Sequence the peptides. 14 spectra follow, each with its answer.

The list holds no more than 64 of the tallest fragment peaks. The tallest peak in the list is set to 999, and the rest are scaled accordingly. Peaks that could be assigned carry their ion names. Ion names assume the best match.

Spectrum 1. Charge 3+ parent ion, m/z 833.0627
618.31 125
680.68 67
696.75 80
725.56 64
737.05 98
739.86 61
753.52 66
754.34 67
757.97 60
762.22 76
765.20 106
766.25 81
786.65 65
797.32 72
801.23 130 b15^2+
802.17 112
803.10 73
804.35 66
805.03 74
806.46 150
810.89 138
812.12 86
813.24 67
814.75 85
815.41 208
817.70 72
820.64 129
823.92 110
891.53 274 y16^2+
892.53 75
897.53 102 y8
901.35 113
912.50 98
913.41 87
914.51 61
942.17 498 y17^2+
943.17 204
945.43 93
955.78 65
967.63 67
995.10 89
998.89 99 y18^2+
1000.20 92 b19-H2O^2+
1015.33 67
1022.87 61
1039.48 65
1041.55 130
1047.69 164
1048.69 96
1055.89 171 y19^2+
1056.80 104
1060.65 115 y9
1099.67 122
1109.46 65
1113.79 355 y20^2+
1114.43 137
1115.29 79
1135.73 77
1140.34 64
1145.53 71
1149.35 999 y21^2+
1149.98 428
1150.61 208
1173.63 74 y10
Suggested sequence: SLADDLTIDADGHIYVTDTYNGK - secure
Explained intensity: 35%
Bonds covered: 9 of 22
Protein: SMP-30/Gluconolactonase/LRE-like region domain-containing protein (KP509_08G052000, A0A8T2UAG0)

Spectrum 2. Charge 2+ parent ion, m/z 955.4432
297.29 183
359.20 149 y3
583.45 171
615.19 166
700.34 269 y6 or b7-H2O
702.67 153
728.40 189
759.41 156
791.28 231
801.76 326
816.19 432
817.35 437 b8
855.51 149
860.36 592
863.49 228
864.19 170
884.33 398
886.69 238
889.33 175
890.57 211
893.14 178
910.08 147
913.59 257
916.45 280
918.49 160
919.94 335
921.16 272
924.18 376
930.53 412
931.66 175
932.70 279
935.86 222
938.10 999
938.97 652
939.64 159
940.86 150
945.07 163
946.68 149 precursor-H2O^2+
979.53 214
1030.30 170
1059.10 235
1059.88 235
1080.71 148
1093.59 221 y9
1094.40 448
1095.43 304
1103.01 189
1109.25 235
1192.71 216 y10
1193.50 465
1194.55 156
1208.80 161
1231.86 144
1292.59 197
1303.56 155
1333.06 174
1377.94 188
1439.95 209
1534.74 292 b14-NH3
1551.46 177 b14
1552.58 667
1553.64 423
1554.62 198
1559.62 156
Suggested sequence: SVTDSEVVDYDNNLPSR - probable
Explained intensity: 11%
Bonds covered: 3 of 16
Protein: PH domain-containing protein (KP509_07G067600, A0A8T2UJ81)

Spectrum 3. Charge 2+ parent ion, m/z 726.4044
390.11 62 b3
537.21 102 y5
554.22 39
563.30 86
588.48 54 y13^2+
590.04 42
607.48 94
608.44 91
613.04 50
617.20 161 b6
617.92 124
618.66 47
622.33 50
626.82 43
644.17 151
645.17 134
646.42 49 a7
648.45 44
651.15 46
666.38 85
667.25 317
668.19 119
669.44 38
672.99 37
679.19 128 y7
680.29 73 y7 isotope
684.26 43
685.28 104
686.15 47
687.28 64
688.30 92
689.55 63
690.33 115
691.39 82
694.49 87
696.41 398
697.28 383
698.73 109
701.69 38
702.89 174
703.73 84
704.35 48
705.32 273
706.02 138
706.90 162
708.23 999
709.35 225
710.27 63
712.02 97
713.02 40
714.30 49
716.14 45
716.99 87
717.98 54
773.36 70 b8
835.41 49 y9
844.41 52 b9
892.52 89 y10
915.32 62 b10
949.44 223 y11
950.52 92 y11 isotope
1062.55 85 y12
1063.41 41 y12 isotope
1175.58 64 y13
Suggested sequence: YIILGGGVAAGYAAR - secure
Explained intensity: 20%
Bonds covered: 8 of 14
Protein: monodehydroascorbate reductase (NADH) (KP509_33G027500, A0A8T2QPE0)

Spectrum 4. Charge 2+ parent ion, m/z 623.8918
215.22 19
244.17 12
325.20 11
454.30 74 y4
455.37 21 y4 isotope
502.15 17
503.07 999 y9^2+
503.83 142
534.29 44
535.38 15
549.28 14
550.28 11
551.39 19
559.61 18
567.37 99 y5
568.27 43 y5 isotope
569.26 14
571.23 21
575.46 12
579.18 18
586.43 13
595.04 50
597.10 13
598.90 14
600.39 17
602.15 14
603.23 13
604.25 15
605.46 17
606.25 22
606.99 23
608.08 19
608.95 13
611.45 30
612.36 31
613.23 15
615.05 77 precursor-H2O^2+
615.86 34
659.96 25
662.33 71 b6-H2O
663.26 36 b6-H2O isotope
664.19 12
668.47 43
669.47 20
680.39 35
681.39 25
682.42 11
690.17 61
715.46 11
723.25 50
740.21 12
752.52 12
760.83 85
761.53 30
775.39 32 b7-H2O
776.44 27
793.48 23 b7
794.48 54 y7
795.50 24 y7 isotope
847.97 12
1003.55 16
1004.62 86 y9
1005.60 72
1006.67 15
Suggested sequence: EIPINILPLPK - secure
Explained intensity: 56%
Bonds covered: 4 of 10
Protein: Uncharacterized protein (KP509_17G081100, A0A8T2SXV6)

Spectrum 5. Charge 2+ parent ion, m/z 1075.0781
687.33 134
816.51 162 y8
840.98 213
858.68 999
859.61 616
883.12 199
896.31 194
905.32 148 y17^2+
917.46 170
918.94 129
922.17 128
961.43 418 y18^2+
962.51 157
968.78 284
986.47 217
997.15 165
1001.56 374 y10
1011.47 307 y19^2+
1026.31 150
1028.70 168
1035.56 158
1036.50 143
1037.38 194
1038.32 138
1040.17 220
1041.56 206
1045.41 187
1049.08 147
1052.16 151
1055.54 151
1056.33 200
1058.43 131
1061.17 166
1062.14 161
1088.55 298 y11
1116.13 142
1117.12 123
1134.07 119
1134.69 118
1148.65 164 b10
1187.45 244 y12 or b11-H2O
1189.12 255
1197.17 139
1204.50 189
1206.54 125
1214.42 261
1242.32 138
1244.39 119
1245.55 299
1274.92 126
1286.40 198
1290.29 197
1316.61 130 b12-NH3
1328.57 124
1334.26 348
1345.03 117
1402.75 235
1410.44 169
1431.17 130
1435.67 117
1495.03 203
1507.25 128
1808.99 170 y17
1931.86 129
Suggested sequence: QVLPFYTLVSGQGDAVDLVK - probable
Explained intensity: 19%
Bonds covered: 6 of 19
Protein: Metallo-beta-lactamase domain-containing protein (KP509_08G005800, A0A8T2U5I8)

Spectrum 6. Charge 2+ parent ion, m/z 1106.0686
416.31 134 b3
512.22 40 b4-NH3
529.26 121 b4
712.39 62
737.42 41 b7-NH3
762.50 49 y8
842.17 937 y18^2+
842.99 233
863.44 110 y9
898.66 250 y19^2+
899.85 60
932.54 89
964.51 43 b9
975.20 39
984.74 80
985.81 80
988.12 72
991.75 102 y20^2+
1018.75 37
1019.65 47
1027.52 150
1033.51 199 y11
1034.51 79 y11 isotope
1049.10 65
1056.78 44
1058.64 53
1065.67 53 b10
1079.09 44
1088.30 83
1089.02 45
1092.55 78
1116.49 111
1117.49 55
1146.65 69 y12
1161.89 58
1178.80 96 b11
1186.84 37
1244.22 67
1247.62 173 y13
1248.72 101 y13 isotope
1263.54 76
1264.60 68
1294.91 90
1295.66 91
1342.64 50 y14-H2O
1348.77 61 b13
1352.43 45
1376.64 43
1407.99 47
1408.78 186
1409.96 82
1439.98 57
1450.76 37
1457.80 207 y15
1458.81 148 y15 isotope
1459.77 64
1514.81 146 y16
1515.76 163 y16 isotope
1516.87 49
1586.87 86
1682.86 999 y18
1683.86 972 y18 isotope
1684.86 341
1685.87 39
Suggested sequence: DNWLPAGPITLGITSGASTPDK - probable
Explained intensity: 63%
Bonds covered: 10 of 21
Protein: 4-hydroxy-3-methylbut-2-enyl diphosphate reductase (KP509_03G069700, A0A8T2V8P8)

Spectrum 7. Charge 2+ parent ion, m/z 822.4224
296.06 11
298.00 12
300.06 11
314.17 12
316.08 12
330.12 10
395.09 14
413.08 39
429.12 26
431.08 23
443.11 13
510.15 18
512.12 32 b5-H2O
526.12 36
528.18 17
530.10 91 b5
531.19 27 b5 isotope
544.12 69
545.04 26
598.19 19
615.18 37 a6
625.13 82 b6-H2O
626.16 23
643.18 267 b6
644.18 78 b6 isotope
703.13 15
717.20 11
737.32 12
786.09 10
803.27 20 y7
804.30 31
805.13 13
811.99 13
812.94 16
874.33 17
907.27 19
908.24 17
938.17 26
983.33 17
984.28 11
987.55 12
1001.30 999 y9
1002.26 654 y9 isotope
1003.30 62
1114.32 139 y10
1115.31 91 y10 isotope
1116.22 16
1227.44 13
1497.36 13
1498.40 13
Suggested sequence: VDDSLIPTGELEEVK - probable
Explained intensity: 77%
Bonds covered: 3 of 14
Protein: Aldose 1-epimerase (KP509_35G044900, A0A8T2QEY3)

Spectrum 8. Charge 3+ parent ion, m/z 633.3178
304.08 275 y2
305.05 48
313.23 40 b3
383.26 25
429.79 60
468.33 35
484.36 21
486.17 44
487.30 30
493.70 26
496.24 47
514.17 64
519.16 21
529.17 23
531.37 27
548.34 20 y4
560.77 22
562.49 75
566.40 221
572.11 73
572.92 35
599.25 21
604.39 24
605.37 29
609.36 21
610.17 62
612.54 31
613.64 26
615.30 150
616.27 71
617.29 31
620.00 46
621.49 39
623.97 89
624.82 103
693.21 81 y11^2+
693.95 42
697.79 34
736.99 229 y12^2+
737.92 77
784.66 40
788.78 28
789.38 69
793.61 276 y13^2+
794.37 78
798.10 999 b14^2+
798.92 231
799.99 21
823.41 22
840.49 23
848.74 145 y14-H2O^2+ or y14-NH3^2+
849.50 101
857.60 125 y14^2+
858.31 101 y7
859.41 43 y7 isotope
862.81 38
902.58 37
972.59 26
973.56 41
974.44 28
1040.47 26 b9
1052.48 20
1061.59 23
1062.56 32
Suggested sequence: ALQLSFDHKPNVEDER - secure
Explained intensity: 47%
Bonds covered: 7 of 15
Protein: protein-serine/threonine phosphatase (KP509_12G034500, A0A8T2TR18)

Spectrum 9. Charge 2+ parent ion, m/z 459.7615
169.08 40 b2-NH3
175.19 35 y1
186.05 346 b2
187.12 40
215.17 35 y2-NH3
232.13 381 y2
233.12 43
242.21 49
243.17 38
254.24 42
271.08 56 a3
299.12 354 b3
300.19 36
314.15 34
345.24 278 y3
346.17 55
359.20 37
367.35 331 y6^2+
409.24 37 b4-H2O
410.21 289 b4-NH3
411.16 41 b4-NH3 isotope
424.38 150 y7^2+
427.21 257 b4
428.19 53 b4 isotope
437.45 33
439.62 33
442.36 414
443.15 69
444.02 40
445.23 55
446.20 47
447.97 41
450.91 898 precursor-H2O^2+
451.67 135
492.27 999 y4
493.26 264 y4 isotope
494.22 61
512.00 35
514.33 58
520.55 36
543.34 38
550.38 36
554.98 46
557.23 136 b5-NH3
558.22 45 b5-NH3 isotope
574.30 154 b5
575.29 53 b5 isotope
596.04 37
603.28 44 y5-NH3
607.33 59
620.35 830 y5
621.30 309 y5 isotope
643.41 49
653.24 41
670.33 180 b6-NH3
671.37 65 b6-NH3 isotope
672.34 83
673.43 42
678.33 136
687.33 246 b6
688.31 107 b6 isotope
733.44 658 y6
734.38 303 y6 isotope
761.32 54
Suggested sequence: ANLQFLGR - secure
Explained intensity: 80%
Bonds covered: 7 of 7
Protein: aldehyde dehydrogenase (NAD(+)) (KP509_20G031600, A0A8T2SG27)

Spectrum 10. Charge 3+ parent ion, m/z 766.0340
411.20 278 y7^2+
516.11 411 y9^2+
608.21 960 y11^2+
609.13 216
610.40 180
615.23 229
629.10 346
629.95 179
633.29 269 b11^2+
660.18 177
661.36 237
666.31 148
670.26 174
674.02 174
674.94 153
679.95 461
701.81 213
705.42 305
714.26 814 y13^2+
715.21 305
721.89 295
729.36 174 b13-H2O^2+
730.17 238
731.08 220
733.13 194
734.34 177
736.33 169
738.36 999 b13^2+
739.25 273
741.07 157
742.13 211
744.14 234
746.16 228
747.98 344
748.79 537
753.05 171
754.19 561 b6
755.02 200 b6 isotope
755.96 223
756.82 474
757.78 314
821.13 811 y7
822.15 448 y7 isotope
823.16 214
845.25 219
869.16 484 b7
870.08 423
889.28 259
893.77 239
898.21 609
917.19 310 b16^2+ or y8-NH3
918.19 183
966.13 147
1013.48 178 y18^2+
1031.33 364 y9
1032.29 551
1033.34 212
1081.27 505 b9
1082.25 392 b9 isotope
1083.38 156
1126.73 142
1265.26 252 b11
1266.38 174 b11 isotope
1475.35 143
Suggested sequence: NRPWSIDPDPSPLPPYSDDK - probable
Explained intensity: 43%
Bonds covered: 6 of 19
Protein: glucose-6-phosphate 1-epimerase (KP509_24G045200, A0A8T2RUH7)

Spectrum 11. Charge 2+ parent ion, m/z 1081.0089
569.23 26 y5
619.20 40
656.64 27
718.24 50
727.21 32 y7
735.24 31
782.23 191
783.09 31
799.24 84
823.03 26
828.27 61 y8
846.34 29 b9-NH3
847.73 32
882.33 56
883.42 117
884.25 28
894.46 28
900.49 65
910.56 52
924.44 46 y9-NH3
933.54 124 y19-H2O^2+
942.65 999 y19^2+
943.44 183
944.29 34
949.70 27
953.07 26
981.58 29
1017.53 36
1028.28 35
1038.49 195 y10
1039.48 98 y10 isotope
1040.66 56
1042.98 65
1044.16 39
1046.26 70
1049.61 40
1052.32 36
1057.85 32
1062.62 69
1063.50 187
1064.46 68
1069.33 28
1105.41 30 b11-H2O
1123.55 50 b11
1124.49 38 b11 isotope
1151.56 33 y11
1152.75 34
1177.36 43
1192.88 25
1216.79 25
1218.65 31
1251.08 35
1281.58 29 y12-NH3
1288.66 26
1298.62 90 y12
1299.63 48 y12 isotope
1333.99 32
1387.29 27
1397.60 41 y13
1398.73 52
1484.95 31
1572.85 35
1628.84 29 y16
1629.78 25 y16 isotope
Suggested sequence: NYPSAGSSVM[+15.9949]LPLTASDGYSK - secure
Explained intensity: 47%
Bonds covered: 9 of 20
Protein: Galactose oxidase (KP509_29G012300, A0A8T2R4N8)

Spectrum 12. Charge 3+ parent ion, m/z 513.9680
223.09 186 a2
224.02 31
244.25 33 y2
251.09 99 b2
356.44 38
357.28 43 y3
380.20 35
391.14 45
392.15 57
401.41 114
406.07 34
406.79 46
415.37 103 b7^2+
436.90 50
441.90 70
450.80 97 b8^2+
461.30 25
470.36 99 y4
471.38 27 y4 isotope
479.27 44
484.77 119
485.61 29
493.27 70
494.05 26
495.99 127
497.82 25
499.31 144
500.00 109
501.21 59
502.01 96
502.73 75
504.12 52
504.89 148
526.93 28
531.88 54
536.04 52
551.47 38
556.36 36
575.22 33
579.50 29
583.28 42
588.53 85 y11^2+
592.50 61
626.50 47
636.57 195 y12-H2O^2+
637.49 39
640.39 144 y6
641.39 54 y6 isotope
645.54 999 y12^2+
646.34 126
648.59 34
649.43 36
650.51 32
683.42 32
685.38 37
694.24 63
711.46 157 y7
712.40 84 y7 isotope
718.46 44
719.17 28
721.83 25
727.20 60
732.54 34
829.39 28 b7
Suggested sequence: SYNIHTLAGLIIPK - secure
Explained intensity: 48%
Bonds covered: 7 of 13
Protein: diaminopimelate epimerase (KP509_25G062900, A0A8T2RSZ8)

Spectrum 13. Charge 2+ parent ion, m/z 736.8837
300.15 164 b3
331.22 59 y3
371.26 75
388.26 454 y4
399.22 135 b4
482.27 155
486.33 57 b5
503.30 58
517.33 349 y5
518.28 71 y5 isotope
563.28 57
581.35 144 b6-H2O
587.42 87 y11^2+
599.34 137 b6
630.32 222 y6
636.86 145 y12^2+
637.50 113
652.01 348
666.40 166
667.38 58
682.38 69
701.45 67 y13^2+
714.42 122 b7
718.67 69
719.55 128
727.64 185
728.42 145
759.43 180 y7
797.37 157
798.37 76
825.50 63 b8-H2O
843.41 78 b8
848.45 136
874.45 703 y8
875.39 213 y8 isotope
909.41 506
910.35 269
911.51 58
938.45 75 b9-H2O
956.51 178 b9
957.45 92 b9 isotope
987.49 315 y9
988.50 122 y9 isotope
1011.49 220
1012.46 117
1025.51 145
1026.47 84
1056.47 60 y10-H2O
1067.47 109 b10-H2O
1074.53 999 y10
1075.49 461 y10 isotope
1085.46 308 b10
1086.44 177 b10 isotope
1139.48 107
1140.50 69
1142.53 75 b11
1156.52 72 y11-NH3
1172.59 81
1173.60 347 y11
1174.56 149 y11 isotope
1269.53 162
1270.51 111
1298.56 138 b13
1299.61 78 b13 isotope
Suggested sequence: AEVVSLDELEGGVR - secure
Explained intensity: 65%
Bonds covered: 12 of 13
Protein: 3-dehydroquinate synthase, chloroplastic (KP509_12G093200, A0A8T2TL65)

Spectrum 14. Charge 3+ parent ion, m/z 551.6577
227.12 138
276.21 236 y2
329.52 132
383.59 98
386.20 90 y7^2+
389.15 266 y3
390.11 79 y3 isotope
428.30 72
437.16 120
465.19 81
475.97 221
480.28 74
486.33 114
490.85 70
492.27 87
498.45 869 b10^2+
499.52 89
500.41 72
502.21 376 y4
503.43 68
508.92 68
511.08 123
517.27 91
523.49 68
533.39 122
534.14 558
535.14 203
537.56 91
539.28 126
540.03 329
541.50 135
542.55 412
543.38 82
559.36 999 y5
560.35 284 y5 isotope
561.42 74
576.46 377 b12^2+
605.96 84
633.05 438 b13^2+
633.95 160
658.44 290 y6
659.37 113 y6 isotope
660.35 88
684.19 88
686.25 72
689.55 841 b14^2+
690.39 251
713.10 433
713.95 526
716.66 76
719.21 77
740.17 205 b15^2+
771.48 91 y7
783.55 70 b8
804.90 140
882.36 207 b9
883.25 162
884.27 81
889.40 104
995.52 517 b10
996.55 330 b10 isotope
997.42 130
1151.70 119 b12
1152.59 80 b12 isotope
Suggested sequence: LPVVDDSGVLVGLLTR - probable
Explained intensity: 52%
Bonds covered: 8 of 15
Protein: CBS domain-containing protein (KP509_19G055500, A0A8T2SMA7)

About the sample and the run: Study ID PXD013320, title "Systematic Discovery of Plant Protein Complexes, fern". Sample species: Ceratopteris richardii. Digest: trypsin. Instrument of acquisition: Orbitrap Fusion. Fragments were measured at unit resolution, so match them within 0.5 m/z.